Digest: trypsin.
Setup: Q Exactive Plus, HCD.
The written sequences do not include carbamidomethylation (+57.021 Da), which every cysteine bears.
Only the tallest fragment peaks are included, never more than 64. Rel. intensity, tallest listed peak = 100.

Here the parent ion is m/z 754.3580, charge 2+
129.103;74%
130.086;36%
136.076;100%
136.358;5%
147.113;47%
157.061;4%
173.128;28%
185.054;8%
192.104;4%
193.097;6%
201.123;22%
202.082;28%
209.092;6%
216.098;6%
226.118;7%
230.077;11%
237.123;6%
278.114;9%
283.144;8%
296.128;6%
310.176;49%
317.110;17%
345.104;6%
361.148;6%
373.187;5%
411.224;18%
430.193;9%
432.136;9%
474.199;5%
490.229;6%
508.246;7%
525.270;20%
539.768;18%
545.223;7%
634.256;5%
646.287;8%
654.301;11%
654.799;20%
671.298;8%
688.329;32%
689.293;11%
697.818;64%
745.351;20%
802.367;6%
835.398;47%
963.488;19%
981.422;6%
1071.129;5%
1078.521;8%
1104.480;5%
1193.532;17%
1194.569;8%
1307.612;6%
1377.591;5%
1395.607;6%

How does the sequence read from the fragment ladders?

Precursor (2+) at m/z 754.3580: neutral mass 1506.701 Da.

y ions: C-terminus first, starting mass water plus a proton (19.018):
y1 147.113: +128.095 = K
y2 310.176: +163.063 = Y
y3 411.224: +101.048 = T
y4 525.270: +114.046 = N
y5 688.329: +163.059 = Y
y6 835.398: +147.069 = F
y7 963.488: +128.090 = K
y8 1078.521: +115.033 = D
y9 1193.532: +115.011 = D
What remains between the final y ion and the whole peptide (MH+)? 314.18 = perhaps K + W (order unknown)

The b ions, taken from the N-terminus, build up from a proton (1.007):
b2 201.123: +200.116 = perhaps L/I + S, or T + V (order unknown)
b4 430.193: +229.070 = perhaps D + N (order unknown)
b5 545.223: +115.030 = D

Across the two ladders, b 201.123 to the complement of y 1193.532: 114.06 = N

Combined: [200.116 Da]NDDKFYNTYK. These steps give only the mass of each gap.

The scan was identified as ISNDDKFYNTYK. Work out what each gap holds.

Gap 200.116 -> IS (200.116)
The peptide's calculated mass is 1506.699 Da.

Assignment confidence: 99%
Marked peaks: 129.103 y1-H2O, 130.086 y1-NH3, 136.076 immonium Y, 147.113 y1, 173.128 a2, 201.123 b2, 202.082 int. SN, 216.098 int. NT, 230.077 int. ND, 278.114 int. YN, 310.176 y2, 317.110 int. SND, 345.104 int. NDD, 411.224 y3, 430.193 b4, 432.136 int. SNDD, 508.246 y4-NH3, 525.270 y4, 539.768 y8++, 545.223 b5, 654.301 y10++, 671.298 y5-NH3, 688.329 y5, 689.293 y11-NH3++, 697.818 y11++, 745.351 precursor-H2O++, 802.367 b7-H2O, 835.398 y6, 963.488 y7, 1078.521 y8, 1193.532 y9, 1307.612 y10, 1377.591 y11-NH3